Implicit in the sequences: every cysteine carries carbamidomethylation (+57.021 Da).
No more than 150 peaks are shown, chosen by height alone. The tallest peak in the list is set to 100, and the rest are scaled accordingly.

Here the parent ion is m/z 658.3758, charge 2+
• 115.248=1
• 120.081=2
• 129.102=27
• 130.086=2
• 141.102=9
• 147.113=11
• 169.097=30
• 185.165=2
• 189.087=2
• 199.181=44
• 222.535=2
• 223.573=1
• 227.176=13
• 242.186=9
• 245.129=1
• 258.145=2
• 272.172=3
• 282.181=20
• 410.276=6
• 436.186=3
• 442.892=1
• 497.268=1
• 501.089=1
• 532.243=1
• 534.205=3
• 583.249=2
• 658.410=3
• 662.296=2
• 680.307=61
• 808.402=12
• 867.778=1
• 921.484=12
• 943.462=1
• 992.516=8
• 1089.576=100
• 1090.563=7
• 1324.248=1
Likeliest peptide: LLPALKPFCEK 0.99
PTMs: only the fixed ones; Precursor mass error: +0.1 ppm; Matched intensity: 93%; Protein: Uncharacterized protein (NVIE_004570, A0A060HN52); Precursor neutral mass: 1314.737 Da; Order not shown by the fragments: C9-E10
Matched peaks: y9 (1089.576), y5 (680.307), a2 (199.181), internal PA (169.097), y1-H2O (129.102), internal LPA (282.181), b2 (227.176), y6 (808.402), y7 (921.484), y1 (147.113), internal PA-CO (141.102), internal LK (242.186), y8 (992.516), internal PALK (410.276), internal PFCE (534.205), y3 (436.186), y4 (583.249), y5-H2O (662.296), y1-NH3 (130.086), immonium F (120.081), y2-H2O (258.145), internal PF (245.129)

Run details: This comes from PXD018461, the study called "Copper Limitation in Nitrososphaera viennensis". The sample is from Nitrososphaera viennensis EN76. Digestion of the proteins employed trypsin. MS/MS acquired on Q Exactive Plus. The software merged each recognised isotope cluster into one peak at charge 1.